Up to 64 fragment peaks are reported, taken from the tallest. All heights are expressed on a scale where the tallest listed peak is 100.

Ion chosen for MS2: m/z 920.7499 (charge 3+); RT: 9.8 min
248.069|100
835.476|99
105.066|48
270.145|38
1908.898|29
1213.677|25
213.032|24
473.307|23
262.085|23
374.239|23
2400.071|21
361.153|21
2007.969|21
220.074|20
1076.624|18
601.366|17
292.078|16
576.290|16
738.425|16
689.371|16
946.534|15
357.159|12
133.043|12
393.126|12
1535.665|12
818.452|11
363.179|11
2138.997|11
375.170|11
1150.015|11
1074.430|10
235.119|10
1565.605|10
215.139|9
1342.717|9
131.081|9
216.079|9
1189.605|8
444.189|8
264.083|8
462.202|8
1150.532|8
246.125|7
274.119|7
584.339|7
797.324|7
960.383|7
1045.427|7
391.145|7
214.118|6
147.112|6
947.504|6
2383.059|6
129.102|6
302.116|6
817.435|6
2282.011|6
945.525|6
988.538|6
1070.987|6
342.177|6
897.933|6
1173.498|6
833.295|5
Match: SC(+57.02)LTC(+57.02)MVNYC(+57.02)EEHLQPHQVNIK (99%)
PTMs: carbamidomethylation on C2, carbamidomethylation on C5 and carbamidomethylation on C10
Chemical formula: C115H182N34O37S4
Calculated mass: 2759.2288 Da
Precursor error: -0.3 ppm
Share of listed intensity explained: 74%
Measured neutral mass: 2759.228 Da
Order not fixed by the main ion series: S1-C2, Y9-E11, L14-Q15, N20-I21
Peaks accounted for: 147.112: y1, 374.239: y3, 473.307: y4, 601.366: y5, 738.425: y6, 835.476: y7, 1076.624: y9, 1213.677: y10, 1342.717: y11, 897.933: y14++, 1908.898: y15, 2007.969: y16, 2138.997: y17, 1150.015: y18++, 2400.071: y19, 248.069: b2, 361.153: b3, 462.202: b4, 129.102: y1-H2O, 584.339: y5-NH3, 818.452: y7-NH3, 2282.011: y18-NH3, 2383.059: y19-NH3, 444.189: b4-H2O, 220.074: a2, 214.118: int. VN, 215.139: int. LT, 235.119: int. PH, 246.125: int. C(+57.02)L-CO, 262.085: int. TC(+57.02), 264.083: int. C(+57.02)M-CO, 274.119: int. C(+57.02)L, 292.078: int. C(+57.02)M, 342.177: int. QVN, 357.159: int. C(+57.02)LT-H2O, 363.179: int. QPH, 375.170: int. C(+57.02)LT, 391.145: int. C(+57.02)MV, 393.126: int. TC(+57.02)M, 576.290: int. PHQVN, 689.371: int. PHQVNI, 133.043: Imm-C(cam)

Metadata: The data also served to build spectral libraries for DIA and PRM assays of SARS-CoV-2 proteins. The proteins had been digested by trypsin. MS used: Orbitrap Fusion Lumos.